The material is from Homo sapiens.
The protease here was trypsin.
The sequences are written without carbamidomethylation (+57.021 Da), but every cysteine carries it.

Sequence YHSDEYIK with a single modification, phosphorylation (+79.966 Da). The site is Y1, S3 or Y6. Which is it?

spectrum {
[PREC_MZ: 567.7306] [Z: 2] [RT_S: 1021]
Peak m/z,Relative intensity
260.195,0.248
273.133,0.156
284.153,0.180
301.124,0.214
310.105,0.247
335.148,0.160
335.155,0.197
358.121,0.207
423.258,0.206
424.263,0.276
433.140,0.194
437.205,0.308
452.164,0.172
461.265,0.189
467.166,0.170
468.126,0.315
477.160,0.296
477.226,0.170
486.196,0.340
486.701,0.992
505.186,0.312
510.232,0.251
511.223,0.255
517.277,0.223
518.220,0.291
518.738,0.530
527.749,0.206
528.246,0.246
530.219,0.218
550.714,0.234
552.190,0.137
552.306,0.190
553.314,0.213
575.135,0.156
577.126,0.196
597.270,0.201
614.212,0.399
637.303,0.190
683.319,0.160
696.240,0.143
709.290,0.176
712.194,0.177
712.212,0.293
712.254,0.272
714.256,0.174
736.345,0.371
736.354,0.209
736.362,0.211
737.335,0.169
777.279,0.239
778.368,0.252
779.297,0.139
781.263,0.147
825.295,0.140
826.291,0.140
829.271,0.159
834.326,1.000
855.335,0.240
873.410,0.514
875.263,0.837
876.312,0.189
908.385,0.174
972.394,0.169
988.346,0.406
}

Localization to S3 is in line with b2 at 301.124, y7^2 at 486.196 and y6 at 834.326; localization to Y1 is not. Agreement with y3 at 423.258, b3 at 468.126 and y4 at 552.306 is found for S3 but not for Y6. The site is S3, and the peptide is written YHS[Phospho]DEYIK.

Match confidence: near certain
Marked peaks: 260.195 -> y2; 273.133 -> a2; 301.124 -> b2; 423.258 -> y3; 437.205 -> y7-98^2; 468.126 -> b3; 486.196 -> y7^2; 518.738 -> p-98^2; 552.306 -> y4; 575.135 -> S[Phospho]DEY internal; 614.212 -> b5-98; 712.194 -> b5; 736.354 -> y6-98; 777.279 -> b6-98; 834.326 -> y6; 873.410 -> y7-98; 875.263 -> b6; 988.346 -> b7